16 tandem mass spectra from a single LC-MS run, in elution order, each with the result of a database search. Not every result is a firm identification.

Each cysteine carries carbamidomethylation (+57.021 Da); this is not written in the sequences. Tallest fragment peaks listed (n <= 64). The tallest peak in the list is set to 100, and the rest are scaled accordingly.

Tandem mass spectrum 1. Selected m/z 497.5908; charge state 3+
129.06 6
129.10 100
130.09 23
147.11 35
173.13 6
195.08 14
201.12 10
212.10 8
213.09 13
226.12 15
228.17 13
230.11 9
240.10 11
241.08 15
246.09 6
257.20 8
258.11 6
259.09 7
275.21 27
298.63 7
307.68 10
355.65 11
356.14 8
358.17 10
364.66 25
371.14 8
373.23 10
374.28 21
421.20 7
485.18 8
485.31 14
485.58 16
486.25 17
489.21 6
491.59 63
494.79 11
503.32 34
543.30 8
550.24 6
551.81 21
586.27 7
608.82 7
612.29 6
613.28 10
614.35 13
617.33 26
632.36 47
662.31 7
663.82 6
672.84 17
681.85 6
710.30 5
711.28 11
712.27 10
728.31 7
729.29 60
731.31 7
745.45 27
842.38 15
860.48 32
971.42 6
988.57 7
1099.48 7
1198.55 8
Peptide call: QEMNKDLEEVKK
Assignment confidence: near certain
Next best: -
Identified fragments: [(147.11, "y1 +K"), (275.21, "y2 +K"), (374.28, "y3 +V"), (503.32, "y4 +E"), (632.36, "y5 +E"), (745.45, "y6 +L"), (373.23, "y6++"), (860.48, "y7 +D"), (988.57, "y8 +K"), (494.79, "y8++"), (551.81, "y9++ +N"), (617.33, "y10++ +M"), (681.85, "y11++ +E"), (258.11, "b2 +QE"), (672.84, "b11++"), (129.10, "y1-H2O"), (130.09, "y1-NH3"), (257.20, "y2-H2O"), (485.31, "y4-H2O"), (614.35, "y5-H2O"), (307.68, "y5-H2O++"), (543.30, "y9-NH3++"), (608.82, "y10-NH3++"), (240.10, "b2-H2O"), (241.08, "b2-NH3"), (371.14, "b3-H2O"), (485.18, "b4-H2O"), (613.28, "b5-H2O"), (728.31, "b6-H2O"), (729.29, "b6-NH3"), (364.66, "b6-H2O++"), (842.38, "b7-NH3"), (421.20, "b7-H2O++"), (971.42, "b8-NH3"), (1099.48, "b9-H2O"), (550.24, "b9-H2O++"), (1198.55, "b10-H2O"), (663.82, "b11-H2O++"), (230.11, "a2"), (491.59, "precursor-H2O+++"), (228.17, "internal-VK"), (246.09, "internal-MN"), (259.09, "internal-EE"), (489.21, "internal-MNKD")]

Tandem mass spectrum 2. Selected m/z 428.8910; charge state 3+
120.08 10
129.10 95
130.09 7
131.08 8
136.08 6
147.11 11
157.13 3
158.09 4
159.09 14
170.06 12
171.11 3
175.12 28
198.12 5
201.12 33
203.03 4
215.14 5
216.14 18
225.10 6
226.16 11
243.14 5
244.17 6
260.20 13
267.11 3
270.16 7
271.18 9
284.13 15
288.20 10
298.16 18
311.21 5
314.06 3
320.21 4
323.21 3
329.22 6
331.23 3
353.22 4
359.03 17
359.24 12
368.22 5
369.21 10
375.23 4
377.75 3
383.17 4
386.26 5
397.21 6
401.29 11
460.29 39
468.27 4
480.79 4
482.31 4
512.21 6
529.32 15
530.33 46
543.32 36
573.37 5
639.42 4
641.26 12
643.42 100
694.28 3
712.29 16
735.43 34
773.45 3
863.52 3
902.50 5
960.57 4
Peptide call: SASHEEAITALR
Assignment confidence: near certain
Next best: -
Identified fragments: [(175.12, "y1 +R"), (288.20, "y2 +L"), (359.24, "y3 +A"), (460.29, "y4 +T"), (573.37, "y5 +I"), (773.45, "y7 +EA"), (902.50, "y8 +E"), (383.17, "b4"), (512.21, "b5 +E"), (641.26, "b6 +E"), (712.29, "b7 +A"), (158.09, "y1-NH3"), (271.18, "y2-NH3"), (694.28, "b7-H2O"), (131.08, "a2")]
Apparently also in the isolation window: DLPPKPGLVGHR, charge 3, m/z 429.25; its peaks: y4 468.27, y7 735.43, y8 863.52, y9 960.57

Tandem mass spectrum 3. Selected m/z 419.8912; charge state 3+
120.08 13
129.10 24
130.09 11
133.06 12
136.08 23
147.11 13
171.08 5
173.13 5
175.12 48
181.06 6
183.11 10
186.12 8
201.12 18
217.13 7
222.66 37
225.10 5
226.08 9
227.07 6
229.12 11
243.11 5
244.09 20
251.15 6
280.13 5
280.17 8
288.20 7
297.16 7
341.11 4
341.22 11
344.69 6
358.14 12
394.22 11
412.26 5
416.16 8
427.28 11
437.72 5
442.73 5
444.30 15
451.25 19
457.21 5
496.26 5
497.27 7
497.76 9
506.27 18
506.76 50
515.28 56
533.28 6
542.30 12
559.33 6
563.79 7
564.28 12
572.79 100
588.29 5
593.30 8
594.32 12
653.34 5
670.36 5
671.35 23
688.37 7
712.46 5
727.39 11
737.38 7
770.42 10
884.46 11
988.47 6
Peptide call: IDQNVEDLRR
Assignment confidence: near certain
Next best: -
Identified fragments: [(175.12, "y1 +R"), (444.30, "y3 +LR"), (222.66, "y3++"), (559.33, "y4 +D"), (280.17, "y4++"), (688.37, "y5 +E"), (344.69, "y5++"), (394.22, "y6++ +V"), (451.25, "y7++ +N"), (515.28, "y8++ +Q"), (572.79, "y9++ +D"), (229.12, "b2 +ID"), (427.28, "y3-NH3"), (542.30, "y4-NH3"), (670.36, "y5-H2O"), (671.35, "y5-NH3"), (770.42, "y6-NH3"), (884.46, "y7-NH3"), (442.73, "y7-NH3++"), (506.27, "y8-H2O++"), (506.76, "y8-NH3++"), (563.79, "y9-H2O++"), (564.28, "y9-NH3++"), (533.28, "b9-H2O++"), (201.12, "a2"), (243.11, "internal-QN"), (244.09, "internal-DQ"), (358.14, "internal-DQN"), (457.21, "internal-DQNV")]

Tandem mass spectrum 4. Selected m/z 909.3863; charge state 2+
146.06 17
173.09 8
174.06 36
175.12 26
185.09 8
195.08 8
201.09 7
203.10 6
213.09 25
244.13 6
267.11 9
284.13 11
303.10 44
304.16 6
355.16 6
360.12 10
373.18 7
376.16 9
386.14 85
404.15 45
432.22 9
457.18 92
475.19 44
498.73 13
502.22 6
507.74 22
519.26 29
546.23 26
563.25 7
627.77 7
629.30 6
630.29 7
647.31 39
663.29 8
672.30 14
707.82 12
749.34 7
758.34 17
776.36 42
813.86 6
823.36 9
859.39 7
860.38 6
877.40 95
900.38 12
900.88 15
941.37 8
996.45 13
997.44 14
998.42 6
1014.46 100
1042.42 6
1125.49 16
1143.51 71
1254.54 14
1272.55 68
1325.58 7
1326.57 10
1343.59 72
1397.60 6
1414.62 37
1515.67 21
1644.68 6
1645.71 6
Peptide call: [Gln->pyro-Glu]-QQTM[Oxidation]VYHHMTEEER
Assignment confidence: toss-up
Next best: RSTSSQPDCTDSTSCK at M+1, long shot
More than one peptide fits the precursor and some of the fragments.
Identified fragments (best match): [(175.12, "y1 +R"), (304.16, "y2 +E"), (663.29, "y5 +TEE"), (900.38, "precursor-H2O++"), (900.88, "precursor-NH3++")]

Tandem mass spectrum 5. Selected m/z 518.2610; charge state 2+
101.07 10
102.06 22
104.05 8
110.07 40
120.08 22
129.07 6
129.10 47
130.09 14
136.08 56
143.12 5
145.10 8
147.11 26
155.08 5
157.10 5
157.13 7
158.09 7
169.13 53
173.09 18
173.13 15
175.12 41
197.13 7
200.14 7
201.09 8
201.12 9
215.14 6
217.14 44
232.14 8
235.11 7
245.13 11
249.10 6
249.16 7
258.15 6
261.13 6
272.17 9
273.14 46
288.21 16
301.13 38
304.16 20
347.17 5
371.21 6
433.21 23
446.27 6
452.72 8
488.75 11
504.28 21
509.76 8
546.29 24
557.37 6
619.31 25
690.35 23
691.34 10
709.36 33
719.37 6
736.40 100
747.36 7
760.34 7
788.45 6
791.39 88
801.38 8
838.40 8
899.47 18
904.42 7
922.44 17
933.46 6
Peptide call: LMTADSEIR
Assignment confidence: near certain
Next best: -
Identified fragments: [(175.12, "y1 +R"), (288.21, "y2 +I"), (504.28, "y4 +SE"), (619.31, "y5 +D"), (690.35, "y6 +A"), (791.39, "y7 +T"), (922.44, "y8 +M"), (245.13, "b2 +LM"), (158.09, "y1-NH3"), (904.42, "y8-H2O"), (452.72, "y8-H2O++"), (217.14, "a2"), (102.06, "imm. E"), (104.05, "imm. M")]

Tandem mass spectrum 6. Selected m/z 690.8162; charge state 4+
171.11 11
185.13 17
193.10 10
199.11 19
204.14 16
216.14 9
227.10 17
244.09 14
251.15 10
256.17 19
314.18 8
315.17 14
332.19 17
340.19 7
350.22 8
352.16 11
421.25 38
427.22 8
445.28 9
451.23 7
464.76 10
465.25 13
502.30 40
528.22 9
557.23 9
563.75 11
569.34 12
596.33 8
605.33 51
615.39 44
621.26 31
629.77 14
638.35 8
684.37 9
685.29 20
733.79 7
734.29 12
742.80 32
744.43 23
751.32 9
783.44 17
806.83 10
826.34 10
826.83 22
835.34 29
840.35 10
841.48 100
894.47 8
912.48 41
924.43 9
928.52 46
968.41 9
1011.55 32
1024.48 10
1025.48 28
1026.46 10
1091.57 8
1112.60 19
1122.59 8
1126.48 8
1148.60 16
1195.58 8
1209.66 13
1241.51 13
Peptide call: SKEENHDQSADQDQGYSPELGLQGK
Assignment confidence: near certain
Next best: -
Identified fragments: [(204.14, "y2 +GK"), (332.19, "y3 +Q"), (445.28, "y4 +L"), (502.30, "y5 +G"), (615.39, "y6 +L"), (744.43, "y7 +E"), (841.48, "y8 +P"), (421.25, "y8++"), (928.52, "y9 +S"), (464.76, "y9++"), (1091.57, "y10 +Y"), (1148.60, "y11 +G"), (216.14, "b2 +SK"), (840.35, "b7"), (968.41, "b8 +Q"), (528.22, "b9++ +S"), (1126.48, "b10 +A"), (563.75, "b10++"), (1241.51, "b11 +D"), (621.26, "b11++"), (685.29, "b12++ +Q"), (742.80, "b13++ +D"), (806.83, "b14++ +Q"), (835.34, "b15++ +G"), (557.23, "b15+++"), (314.18, "y3-H2O"), (315.17, "y3-NH3"), (199.11, "b2-NH3"), (733.79, "b13-H2O++"), (734.29, "b13-NH3++"), (826.34, "b15-H2O++"), (826.83, "b15-NH3++"), (171.11, "internal-LG"), (227.10, "internal-PE"), (244.09, "internal-EN"), (340.19, "internal-PEL"), (427.22, "internal-SPEL"), (638.35, "internal-PELGLQ")]

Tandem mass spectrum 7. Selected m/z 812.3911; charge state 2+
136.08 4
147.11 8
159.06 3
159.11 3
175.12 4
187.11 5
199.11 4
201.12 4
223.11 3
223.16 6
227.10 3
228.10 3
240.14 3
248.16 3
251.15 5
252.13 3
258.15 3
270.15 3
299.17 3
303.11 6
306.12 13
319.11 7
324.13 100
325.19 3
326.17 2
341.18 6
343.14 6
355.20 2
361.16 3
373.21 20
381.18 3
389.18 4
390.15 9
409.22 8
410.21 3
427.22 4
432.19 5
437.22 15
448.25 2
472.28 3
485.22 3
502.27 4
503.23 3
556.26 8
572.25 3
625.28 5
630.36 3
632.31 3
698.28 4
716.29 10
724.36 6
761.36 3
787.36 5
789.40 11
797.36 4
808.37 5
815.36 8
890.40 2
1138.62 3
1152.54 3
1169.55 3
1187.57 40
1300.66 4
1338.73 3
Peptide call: DAHIPTVEECVPEK
Assignment confidence: near certain
Next best: -
Identified fragments: [(147.11, "y1 +K"), (373.21, "y3 +PE"), (472.28, "y4 +V"), (632.31, "y5 +C"), (761.36, "y6 +E"), (890.40, "y7 +E"), (1187.57, "y10 +PTV"), (1300.66, "y11 +I"), (324.13, "b3 +DAH"), (437.22, "b4 +I"), (258.15, "y2-H2O"), (355.20, "y3-H2O"), (1169.55, "y10-H2O"), (306.12, "b3-H2O"), (409.22, "a4"), (199.11, "internal-PT"), (201.12, "internal-TV"), (223.16, "internal-HI-CO"), (227.10, "internal-PE"), (251.15, "internal-HI"), (326.17, "internal-VPE"), (427.22, "internal-PTVE"), (556.26, "internal-PTVEE"), (716.29, "internal-PTVEEC")]

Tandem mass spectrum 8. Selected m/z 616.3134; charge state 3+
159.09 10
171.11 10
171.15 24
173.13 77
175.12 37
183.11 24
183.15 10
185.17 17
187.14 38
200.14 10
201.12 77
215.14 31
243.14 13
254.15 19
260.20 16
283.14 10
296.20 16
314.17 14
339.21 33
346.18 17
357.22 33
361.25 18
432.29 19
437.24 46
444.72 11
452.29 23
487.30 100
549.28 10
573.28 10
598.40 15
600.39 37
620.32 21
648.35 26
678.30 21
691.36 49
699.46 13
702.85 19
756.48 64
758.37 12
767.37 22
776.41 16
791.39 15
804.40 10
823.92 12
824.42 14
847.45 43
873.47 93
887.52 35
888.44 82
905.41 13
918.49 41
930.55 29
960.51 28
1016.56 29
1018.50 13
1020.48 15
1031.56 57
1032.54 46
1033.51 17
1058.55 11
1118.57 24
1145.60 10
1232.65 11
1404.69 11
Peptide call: VTLEGDSEEMGVIPSKR
Assignment confidence: near certain
Next best: -
Identified fragments: [(175.12, "y1 +R"), (487.30, "y4 +PSK"), (600.39, "y5 +I"), (699.46, "y6 +V"), (756.48, "y7 +G"), (887.52, "y8 +M"), (1016.56, "y9 +E"), (1145.60, "y10 +E"), (1232.65, "y11 +S"), (1404.69, "y13 +GD"), (702.85, "y13++"), (767.37, "y14++ +E"), (823.92, "y15++ +L"), (201.12, "b2 +VT"), (758.37, "y14-H2O++"), (183.11, "b2-H2O"), (296.20, "b3-H2O"), (173.13, "a2"), (824.42, "y15++ M+1")]
Apparently also in the isolation window: HVSPAGAAVGIPLSEDEAK, charge 3, m/z 616.66; its peaks: b6 549.28, b7 620.32, y6 678.30, b8 691.36, b10 847.45, y8 888.44, y10 1058.55

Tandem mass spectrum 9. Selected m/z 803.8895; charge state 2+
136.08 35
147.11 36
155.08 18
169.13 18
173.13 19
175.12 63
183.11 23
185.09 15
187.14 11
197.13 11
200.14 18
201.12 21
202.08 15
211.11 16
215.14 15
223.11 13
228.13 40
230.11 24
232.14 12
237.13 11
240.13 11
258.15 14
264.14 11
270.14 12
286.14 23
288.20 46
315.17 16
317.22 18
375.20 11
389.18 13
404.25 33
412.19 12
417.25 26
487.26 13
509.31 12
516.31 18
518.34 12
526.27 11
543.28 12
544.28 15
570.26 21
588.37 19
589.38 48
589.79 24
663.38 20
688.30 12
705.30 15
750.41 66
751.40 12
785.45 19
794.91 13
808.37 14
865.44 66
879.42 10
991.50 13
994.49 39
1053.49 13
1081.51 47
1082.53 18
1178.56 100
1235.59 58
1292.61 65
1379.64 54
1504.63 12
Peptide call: LNSGGPSEDSFVEIR
Assignment confidence: near certain
Next best: -
Identified fragments: [(175.12, "y1 +R"), (288.20, "y2 +I"), (417.25, "y3 +E"), (516.31, "y4 +V"), (663.38, "y5 +F"), (750.41, "y6 +S"), (865.44, "y7 +D"), (994.49, "y8 +E"), (1081.51, "y9 +S"), (1178.56, "y10 +P"), (589.79, "y10++"), (1235.59, "y11 +G"), (1292.61, "y12 +G"), (1379.64, "y13 +S"), (228.13, "b2 +LN"), (315.17, "b3 +S"), (211.11, "b2-NH3"), (412.19, "b5-NH3"), (200.14, "a2"), (155.08, "internal-GP"), (185.09, "internal-PS"), (202.08, "internal-NS")]

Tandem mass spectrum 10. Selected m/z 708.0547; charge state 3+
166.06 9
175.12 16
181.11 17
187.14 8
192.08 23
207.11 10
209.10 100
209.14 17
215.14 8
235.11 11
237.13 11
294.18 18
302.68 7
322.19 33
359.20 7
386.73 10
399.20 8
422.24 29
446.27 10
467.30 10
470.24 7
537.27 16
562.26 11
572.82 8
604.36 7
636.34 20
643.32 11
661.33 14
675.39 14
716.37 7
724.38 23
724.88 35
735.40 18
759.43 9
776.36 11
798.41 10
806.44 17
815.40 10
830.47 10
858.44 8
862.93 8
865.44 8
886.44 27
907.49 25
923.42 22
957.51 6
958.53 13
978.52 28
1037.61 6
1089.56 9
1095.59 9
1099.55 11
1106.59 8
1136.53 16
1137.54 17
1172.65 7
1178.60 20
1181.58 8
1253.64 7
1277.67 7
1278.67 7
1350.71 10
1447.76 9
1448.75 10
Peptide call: AHIGKPAPPFQATAVVDGAFK
Assignment confidence: near certain
Next best: -
Identified fragments: [(294.18, "y2 +FK"), (422.24, "y4 +GA"), (537.27, "y5 +D"), (636.34, "y6 +V"), (735.40, "y7 +V"), (806.44, "y8 +A"), (907.49, "y9 +T"), (978.52, "y10 +A"), (1106.59, "y11 +Q"), (1253.64, "y12 +F"), (1350.71, "y13 +P"), (1447.76, "y14 +P"), (724.38, "y14++"), (209.10, "b2 +AH"), (322.19, "b3 +I"), (604.36, "b6 +GKP"), (302.68, "b6++"), (675.39, "b7 +A"), (386.73, "b8++ +P"), (572.82, "b11++ +PFQ"), (1089.56, "y11-NH3"), (181.11, "a2"), (470.24, "internal-PPFQ"), (724.88, "y14++ M+1"), (1448.75, "y14 M+1")]
Apparently also in the isolation window: RGTGGVDTAAVGGVFDVSNADR, charge 3, m/z 707.68; its peaks: y1 175.12, y5 562.26, b7 643.32, y6 661.33, y7 776.36, b9 815.40, b10 886.44, y8 923.42, b13 1099.55, y11 1136.53

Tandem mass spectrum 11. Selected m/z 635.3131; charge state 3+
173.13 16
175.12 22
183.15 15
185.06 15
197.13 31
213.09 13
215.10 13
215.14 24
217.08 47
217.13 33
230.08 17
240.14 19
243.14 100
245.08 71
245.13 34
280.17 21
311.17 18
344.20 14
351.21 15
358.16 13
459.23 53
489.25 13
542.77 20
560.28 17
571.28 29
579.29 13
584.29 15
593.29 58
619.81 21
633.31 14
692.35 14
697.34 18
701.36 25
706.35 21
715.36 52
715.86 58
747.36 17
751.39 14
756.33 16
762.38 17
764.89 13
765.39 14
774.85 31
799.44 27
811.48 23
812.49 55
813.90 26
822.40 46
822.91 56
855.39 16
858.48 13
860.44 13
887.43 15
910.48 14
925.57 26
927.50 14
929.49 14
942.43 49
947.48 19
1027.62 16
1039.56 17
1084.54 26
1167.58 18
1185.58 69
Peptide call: KSMAASGNLSHTPFVDEL
Assignment confidence: near certain
Next best: -
Identified fragments: [(579.29, "y10++"), (489.25, "b5"), (245.13, "b5++"), (633.31, "b7 +SG"), (747.36, "b8 +N"), (860.44, "b9 +L"), (947.48, "b10 +S"), (1084.54, "b11 +H"), (542.77, "b11++"), (1185.58, "b12 +T"), (593.29, "b12++"), (715.36, "b14++ +PF"), (764.89, "b15++ +V"), (822.40, "b16++ +D"), (243.14, "y2-H2O"), (358.16, "y3-H2O"), (701.36, "y6-H2O"), (1167.58, "b12-H2O"), (584.29, "b12-H2O++"), (706.35, "b14-H2O++"), (813.90, "b16-NH3++"), (344.20, "internal-PFV"), (459.23, "internal-PFVD"), (715.86, "b14++ M+1"), (765.39, "b15++ M+1"), (822.91, "b16++ M+1")]

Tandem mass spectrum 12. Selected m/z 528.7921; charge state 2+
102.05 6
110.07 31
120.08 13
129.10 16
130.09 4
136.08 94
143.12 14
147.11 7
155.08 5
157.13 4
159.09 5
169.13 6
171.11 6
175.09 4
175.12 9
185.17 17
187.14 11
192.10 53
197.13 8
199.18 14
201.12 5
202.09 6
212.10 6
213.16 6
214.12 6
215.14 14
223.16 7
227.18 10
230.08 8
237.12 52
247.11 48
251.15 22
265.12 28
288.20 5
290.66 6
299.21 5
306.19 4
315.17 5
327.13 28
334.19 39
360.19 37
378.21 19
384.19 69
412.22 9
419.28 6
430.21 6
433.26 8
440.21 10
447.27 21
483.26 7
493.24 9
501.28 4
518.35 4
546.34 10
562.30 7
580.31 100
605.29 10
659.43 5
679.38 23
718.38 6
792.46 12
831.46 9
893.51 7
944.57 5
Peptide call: YTLVPVHLD
Assignment confidence: near certain
Next best: -
Identified fragments: [(384.19, "y3 +HLD"), (483.26, "y4 +V"), (580.31, "y5 +P"), (290.66, "y5++"), (679.38, "y6 +V"), (792.46, "y7 +L"), (893.51, "y8 +T"), (265.12, "b2 +YT"), (562.30, "y5-H2O"), (247.11, "b2-H2O"), (360.19, "b3-H2O"), (237.12, "a2"), (169.13, "internal-VP-CO"), (185.17, "internal-LV-CO"), (187.14, "internal-TL-CO"), (197.13, "internal-VP"), (213.16, "internal-LV"), (215.14, "internal-TL"), (223.16, "internal-HL-CO"), (251.15, "internal-HL"), (334.19, "internal-PVH"), (433.26, "internal-VPVH"), (447.27, "internal-PVHL"), (110.07, "imm. H"), (136.08, "imm. Y")]

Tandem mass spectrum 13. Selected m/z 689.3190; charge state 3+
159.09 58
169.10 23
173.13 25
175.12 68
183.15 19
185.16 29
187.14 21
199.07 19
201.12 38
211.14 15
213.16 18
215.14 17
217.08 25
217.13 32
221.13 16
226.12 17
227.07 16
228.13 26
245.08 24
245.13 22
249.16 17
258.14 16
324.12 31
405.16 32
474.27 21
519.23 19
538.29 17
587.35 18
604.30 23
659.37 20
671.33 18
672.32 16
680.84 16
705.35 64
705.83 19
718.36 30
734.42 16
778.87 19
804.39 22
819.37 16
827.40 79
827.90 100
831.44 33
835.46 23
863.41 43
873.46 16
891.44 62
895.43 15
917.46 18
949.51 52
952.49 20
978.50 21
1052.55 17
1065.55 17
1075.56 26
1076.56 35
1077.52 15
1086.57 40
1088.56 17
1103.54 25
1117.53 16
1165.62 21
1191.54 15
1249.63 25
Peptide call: EDPAPFCYHNTFLLADR
Assignment confidence: near certain
Next best: -
Identified fragments: [(175.12, "y1 +R"), (474.27, "y4 +LAD"), (587.35, "y5 +L"), (734.42, "y6 +F"), (835.46, "y7 +T"), (949.51, "y8 +N"), (1086.57, "y9 +H"), (1249.63, "y10 +Y"), (778.87, "y12++ +FC"), (827.40, "y13++ +P"), (245.08, "b2 +ED"), (227.07, "b2-H2O"), (324.12, "b3-H2O"), (217.08, "a2"), (405.16, "internal-PFC"), (827.90, "y13++ M+1")]

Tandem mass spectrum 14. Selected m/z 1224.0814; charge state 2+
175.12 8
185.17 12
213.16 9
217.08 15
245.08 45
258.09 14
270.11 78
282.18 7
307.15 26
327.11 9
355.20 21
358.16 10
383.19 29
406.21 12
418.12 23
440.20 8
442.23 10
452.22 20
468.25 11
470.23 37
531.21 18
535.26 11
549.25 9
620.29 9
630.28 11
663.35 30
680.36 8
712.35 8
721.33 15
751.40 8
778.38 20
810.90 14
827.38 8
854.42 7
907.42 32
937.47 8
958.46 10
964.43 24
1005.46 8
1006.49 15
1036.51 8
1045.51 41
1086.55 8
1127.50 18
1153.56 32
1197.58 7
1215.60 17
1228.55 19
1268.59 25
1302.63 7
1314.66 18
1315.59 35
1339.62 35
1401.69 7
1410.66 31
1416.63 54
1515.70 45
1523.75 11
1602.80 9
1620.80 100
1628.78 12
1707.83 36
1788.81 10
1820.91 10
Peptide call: DELPGDLSPLAADFVEDKEVCK
Assignment confidence: very likely
Next best: -
Identified fragments: [(307.15, "y2 +CK"), (406.21, "y3 +V"), (535.26, "y4 +E"), (663.35, "y5 +K"), (778.38, "y6 +D"), (907.42, "y7 +E"), (1006.49, "y8 +V"), (1153.56, "y9 +F"), (1268.59, "y10 +D"), (1339.62, "y11 +A"), (1410.66, "y12 +A"), (1523.75, "y13 +L"), (1620.80, "y14 +P"), (810.90, "y14++"), (1707.83, "y15 +S"), (854.42, "y15++"), (1820.91, "y16 +L"), (1045.51, "y19++ +PGD"), (245.08, "b2 +DE"), (358.16, "b3 +L"), (827.38, "b8"), (1602.80, "y14-H2O"), (1036.51, "y19-H2O++"), (217.08, "a2"), (270.11, "internal-PGD"), (282.18, "internal-PLA"), (383.19, "internal-LPGD"), (468.25, "internal-PLAAD"), (470.23, "internal-PGDLS")]
Apparently also in the isolation window: LVTSPCCIVTSTYGWTANMER, charge 2, m/z 1223.56; its peaks: y1 175.12, b2 213.16, y4 549.25, y5 620.29, y6 721.33, y8 964.43, y9 1127.50, y10 1228.55, y11 1315.59, y12 1416.63, y13 1515.70, y14 1628.78, y15 1788.81

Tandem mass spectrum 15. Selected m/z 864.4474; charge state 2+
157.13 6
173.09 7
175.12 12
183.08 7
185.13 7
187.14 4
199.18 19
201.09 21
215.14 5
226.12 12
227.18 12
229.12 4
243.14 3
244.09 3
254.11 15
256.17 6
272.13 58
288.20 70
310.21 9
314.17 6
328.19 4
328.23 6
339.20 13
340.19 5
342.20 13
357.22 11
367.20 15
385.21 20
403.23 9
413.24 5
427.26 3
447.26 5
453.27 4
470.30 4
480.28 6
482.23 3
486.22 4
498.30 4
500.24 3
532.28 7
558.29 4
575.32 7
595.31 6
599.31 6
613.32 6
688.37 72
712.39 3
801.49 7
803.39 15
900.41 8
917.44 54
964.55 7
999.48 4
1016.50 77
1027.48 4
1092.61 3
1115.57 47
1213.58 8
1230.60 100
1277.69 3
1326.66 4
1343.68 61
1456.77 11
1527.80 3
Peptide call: EAALLDVVNDGVEDLR
Assignment confidence: near certain
Next best: -
Identified fragments: [(175.12, "y1 +R"), (288.20, "y2 +L"), (403.23, "y3 +D"), (532.28, "y4 +E"), (688.37, "y6 +GV"), (803.39, "y7 +D"), (917.44, "y8 +N"), (1016.50, "y9 +V"), (1115.57, "y10 +V"), (558.29, "y10++"), (1230.60, "y11 +D"), (1343.68, "y12 +L"), (1456.77, "y13 +L"), (1527.80, "y14 +A"), (201.09, "b2 +EA"), (272.13, "b3 +A"), (385.21, "b4 +L"), (498.30, "b5 +L"), (613.32, "b6 +D"), (712.39, "b7 +V"), (900.41, "y8-NH3"), (999.48, "y9-NH3"), (500.24, "y9-NH3++"), (1213.58, "y11-NH3"), (1326.66, "y12-NH3"), (183.08, "b2-H2O"), (254.11, "b3-H2O"), (367.20, "b4-H2O"), (480.28, "b5-H2O"), (595.31, "b6-H2O"), (173.09, "a2"), (357.22, "a4"), (470.30, "a5"), (157.13, "internal-AL-CO"), (185.13, "internal-AL"), (229.12, "internal-LD"), (256.17, "internal-AAL"), (314.17, "internal-DVV"), (328.19, "internal-LDV"), (342.20, "internal-LLD"), (413.24, "internal-ALLD"), (427.26, "internal-LDVV")]
Apparently also in the isolation window: IITITGTQDQIQNAQYLLQNSVK, charge 3, m/z 863.80; its peaks: b2 227.18, b3 328.23, y4 447.26, y5 575.32, y7 801.49, y8 964.55, y9 1092.61, y11 1277.69

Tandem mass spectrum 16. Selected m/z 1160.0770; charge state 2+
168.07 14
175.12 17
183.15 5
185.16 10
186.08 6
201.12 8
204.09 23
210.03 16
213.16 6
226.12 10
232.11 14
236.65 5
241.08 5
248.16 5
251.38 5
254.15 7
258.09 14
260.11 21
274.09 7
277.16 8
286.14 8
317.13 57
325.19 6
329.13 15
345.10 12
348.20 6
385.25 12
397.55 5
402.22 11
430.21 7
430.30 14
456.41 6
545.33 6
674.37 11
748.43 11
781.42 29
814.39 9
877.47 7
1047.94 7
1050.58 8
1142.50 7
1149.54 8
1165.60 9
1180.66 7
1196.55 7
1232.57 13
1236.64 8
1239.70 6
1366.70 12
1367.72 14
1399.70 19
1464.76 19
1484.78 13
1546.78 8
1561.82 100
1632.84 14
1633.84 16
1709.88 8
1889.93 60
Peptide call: CVGLPCAPPEYVVEYSIPLR
Assignment confidence: very likely
Next best: -
Identified fragments: [(175.12, "y1 +R"), (385.25, "y3 +PL"), (748.43, "y6 +YSI"), (877.47, "y7 +E"), (1367.72, "y11"), (1464.76, "y12 +P"), (1561.82, "y13 +P"), (781.42, "y13++"), (1632.84, "y14 +A"), (1889.93, "y16 +PC"), (260.11, "b2 +CV"), (317.13, "b3 +G"), (430.21, "b4 +L"), (232.11, "a2"), (402.22, "a4"), (201.12, "internal-SI"), (258.09, "internal-PC"), (329.13, "internal-PCA"), (1633.84, "y14 M+1")]

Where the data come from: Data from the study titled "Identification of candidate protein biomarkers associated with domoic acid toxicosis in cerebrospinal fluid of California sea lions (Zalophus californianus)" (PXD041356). The origin of the sample is Zalophus californianus. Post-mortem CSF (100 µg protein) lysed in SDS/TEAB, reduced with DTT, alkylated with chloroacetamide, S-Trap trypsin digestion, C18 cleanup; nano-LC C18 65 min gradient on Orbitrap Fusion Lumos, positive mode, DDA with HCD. The sample: material: cerebrospinal fluid; setting: stranded animals in rehabilitation, collected post-mortem. Protein digestion was performed with trypsin. The data come from Orbitrap Fusion Lumos.